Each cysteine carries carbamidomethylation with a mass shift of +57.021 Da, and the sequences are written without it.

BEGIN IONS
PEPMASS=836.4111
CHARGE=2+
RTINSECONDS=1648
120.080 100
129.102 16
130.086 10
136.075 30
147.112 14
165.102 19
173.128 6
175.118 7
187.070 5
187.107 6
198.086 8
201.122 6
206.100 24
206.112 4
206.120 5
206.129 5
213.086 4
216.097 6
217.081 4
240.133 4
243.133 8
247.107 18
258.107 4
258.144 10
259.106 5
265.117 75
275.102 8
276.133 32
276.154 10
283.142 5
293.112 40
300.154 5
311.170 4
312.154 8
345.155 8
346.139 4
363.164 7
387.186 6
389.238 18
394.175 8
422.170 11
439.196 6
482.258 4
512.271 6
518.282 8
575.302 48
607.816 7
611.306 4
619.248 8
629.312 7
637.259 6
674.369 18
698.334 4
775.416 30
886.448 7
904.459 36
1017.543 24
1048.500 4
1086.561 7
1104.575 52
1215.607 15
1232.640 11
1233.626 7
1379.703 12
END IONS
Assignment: EYFQSLETVGELEK (confidence 0.99)
Chemical formula: C75H114N16O27
Precursor error: +2.2 ppm
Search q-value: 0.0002
From protein: Isoform 3 of Titin (Ttn, A2ASS6-3)
Residues: 4263-4276
Protein's organism: Mus musculus
Measured neutral mass: 1670.808 Da
Order not fixed by the main ion series: E1-Y2
Assigned peaks:
- imm. F, 120.080
- a2, 265.117
- y10, 1104.575
- y5, 575.302
- b2, 293.112
- y8, 904.459
- int FQ, 276.133
- y7, 775.416
- imm. Y, 136.075
- y9, 1017.543
- y6, 674.369
- y3, 389.238
- y1-H2O, 129.102
- y11-NH3, 1215.607
- y1, 147.112
- y12, 1379.703
- b3-H2O, 422.170
- y11, 1232.640
- y2, 276.154
- y2-H2O, 258.144
- y1-NH3, 130.086
- int QS-H2O, 198.086
- b2-H2O, 275.102
- int LE, 243.133
- int FQS-H2O, 345.155
- y4, 518.282
- int FQS, 363.164
- y8-H2O, 886.448
- y11-H2O 2+, 607.816
- y10-H2O, 1086.561
- int QS, 216.097
- int YFQ, 439.196
- int SL, 201.122
- int SL-CO, 173.128
- int ETVG, 387.186
- b5-H2O, 637.259
- int GE, 187.070
- int GEL, 300.154

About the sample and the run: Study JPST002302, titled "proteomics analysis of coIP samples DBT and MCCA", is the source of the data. Sample species: Mus musculus. Sample details: genotype: wild type; treatment: anti-MCCA antibody pull-down. The digest was prepared with trypsin. Instrument used: Q Exactive. Fragmentation used: HCD.